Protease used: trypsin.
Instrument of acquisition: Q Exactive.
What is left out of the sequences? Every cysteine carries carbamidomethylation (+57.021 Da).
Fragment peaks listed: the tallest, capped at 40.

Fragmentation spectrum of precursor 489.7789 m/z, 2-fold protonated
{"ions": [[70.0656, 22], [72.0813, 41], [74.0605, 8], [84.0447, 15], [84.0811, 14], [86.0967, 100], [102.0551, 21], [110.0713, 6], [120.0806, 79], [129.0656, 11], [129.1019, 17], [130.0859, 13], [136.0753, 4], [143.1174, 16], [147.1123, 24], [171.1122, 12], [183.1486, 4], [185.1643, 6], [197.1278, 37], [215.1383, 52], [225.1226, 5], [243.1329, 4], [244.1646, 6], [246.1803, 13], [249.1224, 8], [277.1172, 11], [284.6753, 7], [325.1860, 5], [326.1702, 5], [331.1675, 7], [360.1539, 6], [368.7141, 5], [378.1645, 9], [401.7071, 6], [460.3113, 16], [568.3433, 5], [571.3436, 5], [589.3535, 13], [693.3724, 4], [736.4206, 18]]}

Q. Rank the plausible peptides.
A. EIFETLVK, probability 99%

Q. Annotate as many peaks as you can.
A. 147.1123 is y1+ | 246.1803 is y2+ | 460.3113 is y4+ | 589.3535 is y5+ | 736.4206 is y6+ | 368.7141 is y6++ | 243.1329 is b2+ | 129.1019 is y1-H2O+ | 130.0859 is y1-NH3+ | 571.3436 is y5-H2O+ | 225.1226 is b2-H2O+ | 102.0551 is a1+ | 215.1383 is a2+ | 249.1224 is int FE-CO | 277.1172 is int FE | 360.1539 is int FET-H2O | 378.1645 is int FET | 72.0813 is V immonium | 74.0605 is T immonium | 84.0447 is E-H2O immonium | 84.0811 is K-NH3 immonium | 86.0967 is L/I immonium | 120.0806 is F immonium